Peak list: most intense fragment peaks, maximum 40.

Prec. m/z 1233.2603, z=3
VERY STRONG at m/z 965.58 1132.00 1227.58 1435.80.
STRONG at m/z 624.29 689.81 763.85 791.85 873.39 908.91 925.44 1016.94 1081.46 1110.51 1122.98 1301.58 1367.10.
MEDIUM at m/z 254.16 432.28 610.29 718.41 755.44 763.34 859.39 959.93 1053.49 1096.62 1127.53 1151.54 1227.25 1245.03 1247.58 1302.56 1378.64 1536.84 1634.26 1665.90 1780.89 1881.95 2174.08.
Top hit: unassigned

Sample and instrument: Proteolysis: trypsin. The mass spectrometer used for acquisition was Q Exactive HF.